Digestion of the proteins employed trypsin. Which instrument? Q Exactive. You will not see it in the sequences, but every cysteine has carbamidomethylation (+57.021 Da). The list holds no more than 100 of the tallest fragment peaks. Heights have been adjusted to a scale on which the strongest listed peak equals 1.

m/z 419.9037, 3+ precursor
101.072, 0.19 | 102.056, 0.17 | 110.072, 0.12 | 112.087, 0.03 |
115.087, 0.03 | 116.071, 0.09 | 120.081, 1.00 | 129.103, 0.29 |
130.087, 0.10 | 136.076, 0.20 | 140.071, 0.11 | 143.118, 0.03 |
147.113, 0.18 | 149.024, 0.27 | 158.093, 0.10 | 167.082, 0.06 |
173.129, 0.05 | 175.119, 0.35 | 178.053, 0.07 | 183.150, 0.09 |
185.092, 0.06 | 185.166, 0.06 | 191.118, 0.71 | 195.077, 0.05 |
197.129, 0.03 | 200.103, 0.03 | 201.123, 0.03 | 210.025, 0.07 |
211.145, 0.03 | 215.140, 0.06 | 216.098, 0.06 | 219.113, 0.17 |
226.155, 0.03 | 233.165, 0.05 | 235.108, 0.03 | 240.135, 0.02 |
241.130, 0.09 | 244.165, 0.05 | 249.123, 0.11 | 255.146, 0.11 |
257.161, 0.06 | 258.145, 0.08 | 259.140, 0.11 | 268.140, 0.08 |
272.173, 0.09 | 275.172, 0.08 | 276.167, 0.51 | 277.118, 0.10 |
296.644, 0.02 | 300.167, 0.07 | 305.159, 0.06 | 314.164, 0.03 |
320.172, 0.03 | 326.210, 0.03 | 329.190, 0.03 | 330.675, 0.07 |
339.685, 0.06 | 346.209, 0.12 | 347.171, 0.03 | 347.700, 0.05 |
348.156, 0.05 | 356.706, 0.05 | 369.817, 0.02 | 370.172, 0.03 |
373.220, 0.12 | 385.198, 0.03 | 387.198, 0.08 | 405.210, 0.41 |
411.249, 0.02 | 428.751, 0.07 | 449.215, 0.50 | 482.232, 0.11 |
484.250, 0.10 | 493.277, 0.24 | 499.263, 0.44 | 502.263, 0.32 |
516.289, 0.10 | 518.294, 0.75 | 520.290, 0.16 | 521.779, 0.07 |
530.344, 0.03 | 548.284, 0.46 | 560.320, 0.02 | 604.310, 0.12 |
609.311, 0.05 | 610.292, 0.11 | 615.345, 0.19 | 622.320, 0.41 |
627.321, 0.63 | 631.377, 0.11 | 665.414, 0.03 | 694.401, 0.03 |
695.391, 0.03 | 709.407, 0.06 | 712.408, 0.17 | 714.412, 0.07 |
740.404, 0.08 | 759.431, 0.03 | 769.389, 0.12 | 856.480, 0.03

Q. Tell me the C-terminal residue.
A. Arginine, R.

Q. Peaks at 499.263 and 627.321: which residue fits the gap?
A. Taking the difference yields 128.058, in agreement with glutamine (Q), residue mass 128.059.

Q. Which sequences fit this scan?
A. QRVDQILETR (0.99)

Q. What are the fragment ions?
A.
- 518.294: y_4
- 627.321: b_5
- 276.167: y_2
- 499.263: b_4
- 405.210: y_3
- 175.119: y_1
- 101.072: a_1
- 712.408: a_6
- 102.056: immonium E
- 631.377: y_5
- 610.292: b_5-NH3
- 482.232: b_4-NH3
- 259.140: y_2-NH3
- 158.093: y_1-NH3
- 241.130: b_4-H2O^2
- 387.198: y_3-H2O
- 268.140: b_2-NH3
- 740.404: b_6
- 305.159: b_5-H2O^2
- 609.311: b_5-H2O
- 314.164: b_5^2
- 759.431: y_6
- 112.087: immonium R-NH3

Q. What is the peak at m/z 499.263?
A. mz=499.263; ion=b_4; description=the first 4 residues (QRVD), charge 1+

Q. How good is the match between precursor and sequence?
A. That is an error of +4.4 ppm, since the calculated m/z is 419.9018.